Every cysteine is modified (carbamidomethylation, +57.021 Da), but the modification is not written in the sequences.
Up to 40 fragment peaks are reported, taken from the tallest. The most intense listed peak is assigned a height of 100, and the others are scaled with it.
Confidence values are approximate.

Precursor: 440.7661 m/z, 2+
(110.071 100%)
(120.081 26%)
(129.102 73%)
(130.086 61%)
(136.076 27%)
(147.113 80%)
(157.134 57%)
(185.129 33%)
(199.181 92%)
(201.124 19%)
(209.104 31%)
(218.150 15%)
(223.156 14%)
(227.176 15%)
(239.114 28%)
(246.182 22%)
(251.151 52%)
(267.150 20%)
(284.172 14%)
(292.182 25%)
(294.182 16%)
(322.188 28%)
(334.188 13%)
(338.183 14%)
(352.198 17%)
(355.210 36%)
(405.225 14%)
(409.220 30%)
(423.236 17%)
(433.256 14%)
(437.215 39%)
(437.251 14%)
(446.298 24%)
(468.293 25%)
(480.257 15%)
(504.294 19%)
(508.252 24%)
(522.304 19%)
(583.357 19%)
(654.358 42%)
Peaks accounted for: {"110.071": "imm(H)", "129.102": "y1-H2O", "130.086": "y1-NH3", "147.113": "y1", "157.134": "int(LA-CO)", "185.129": "int(LA)", "199.181": "a2", "201.124": "y2-NH3", "209.104": "int(HA)", "218.150": "y2", "223.156": "int(LH-CO)", "227.176": "b2", "251.151": "int(LH)", "322.188": "int(LHA)", "338.183": "y3-NH3", "355.210": "y3", "437.215": "int(ADLH)", "468.293": "y4", "654.358": "y6"}
Call: LLADLHAK, 0.99
Calculated monoisotopic mass: 879.5178 Da
Precursor mass error: -0.2 ppm
Share of listed intensity explained: 66%
Cleavages seen: 5 of 7
Protein: UPF0371 protein FN1121 (FN1121, Q8REI1)
Species: Fusobacterium nucleatum
Measured neutral mass: 879.518 Da
Order taken from the database: A3-D4

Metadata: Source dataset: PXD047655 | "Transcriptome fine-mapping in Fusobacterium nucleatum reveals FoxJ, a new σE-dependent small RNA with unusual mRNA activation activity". The biological source of the sample is Fusobacterium nucleatum subsp. nucleatum ATCC 23726. The sample: strain: ATCC 23726; material: cells; genome: NZ_CP028109.1. The proteins had been digested by trypsin. Instrument: Orbitrap Fusion, HCD.